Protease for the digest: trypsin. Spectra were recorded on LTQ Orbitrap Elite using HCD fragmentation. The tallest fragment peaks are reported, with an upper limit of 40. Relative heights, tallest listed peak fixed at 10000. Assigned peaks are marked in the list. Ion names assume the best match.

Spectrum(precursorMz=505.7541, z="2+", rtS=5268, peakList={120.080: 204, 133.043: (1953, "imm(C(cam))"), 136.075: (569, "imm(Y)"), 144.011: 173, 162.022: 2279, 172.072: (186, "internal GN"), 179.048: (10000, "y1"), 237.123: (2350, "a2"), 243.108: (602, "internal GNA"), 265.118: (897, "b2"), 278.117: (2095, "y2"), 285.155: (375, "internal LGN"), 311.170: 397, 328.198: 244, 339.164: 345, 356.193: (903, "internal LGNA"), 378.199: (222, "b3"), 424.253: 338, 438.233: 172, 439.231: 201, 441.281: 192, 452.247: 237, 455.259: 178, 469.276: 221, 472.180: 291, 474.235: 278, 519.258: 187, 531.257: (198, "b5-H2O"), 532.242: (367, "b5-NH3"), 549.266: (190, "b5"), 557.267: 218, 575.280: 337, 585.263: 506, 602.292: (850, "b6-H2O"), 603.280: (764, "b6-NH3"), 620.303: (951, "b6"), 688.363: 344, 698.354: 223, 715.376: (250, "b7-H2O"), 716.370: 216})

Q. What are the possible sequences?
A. TYLGNALVC[+57.0215]
Certainty: firm
Runners-up: none close

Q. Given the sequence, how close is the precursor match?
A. Theoretical m/z = 505.7524, thus error = +3.3 ppm.

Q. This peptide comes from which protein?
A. Fibronectin (FN1, P02751), residues 68 to 76.